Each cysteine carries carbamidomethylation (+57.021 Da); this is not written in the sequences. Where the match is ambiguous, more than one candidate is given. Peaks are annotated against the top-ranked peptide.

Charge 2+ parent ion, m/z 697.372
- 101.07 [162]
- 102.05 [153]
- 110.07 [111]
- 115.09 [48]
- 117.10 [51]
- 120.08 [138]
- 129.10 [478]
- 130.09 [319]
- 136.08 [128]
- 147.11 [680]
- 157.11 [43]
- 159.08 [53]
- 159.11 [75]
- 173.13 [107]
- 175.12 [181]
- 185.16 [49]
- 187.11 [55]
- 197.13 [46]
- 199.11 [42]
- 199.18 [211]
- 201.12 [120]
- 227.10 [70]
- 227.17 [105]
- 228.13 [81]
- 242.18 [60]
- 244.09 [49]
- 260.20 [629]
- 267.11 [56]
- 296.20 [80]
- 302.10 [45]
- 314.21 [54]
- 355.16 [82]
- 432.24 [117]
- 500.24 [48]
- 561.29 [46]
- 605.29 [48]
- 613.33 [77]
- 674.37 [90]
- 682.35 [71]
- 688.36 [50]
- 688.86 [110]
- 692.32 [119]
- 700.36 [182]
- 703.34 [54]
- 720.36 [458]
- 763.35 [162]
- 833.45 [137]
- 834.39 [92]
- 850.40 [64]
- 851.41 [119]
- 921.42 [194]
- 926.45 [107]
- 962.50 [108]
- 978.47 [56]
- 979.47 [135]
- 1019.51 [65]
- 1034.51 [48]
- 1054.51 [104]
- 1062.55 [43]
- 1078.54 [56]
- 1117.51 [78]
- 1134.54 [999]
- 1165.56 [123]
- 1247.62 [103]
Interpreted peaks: imm. E 102.05, imm. F 120.08, y1-H2O 129.10, y1-NH3 130.09, y1 147.11, y2-H2O 242.18, y2 260.20, internal EGD 302.10, y4 432.24, y5 561.29, y6 674.37, parent-H2O 2+ 688.36, parent-NH3 2+ 688.86, b6-NH3 703.34, b6 720.36, b7 833.45, b8 962.50, b9 1019.51, b10-NH3 1117.51, b10 1134.54, b11 1247.62
Possible peptides: {"RFLTSDIEGDIK": "99%"}
Modifications: none; Formula: C61H100N16O21; Backbone bonds with an ion: 6 of 11; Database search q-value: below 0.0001

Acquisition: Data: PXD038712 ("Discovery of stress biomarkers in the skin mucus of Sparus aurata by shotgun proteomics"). Source organism: Sparus aurata. Enzyme: trypsin. The instrument used was Q Exactive.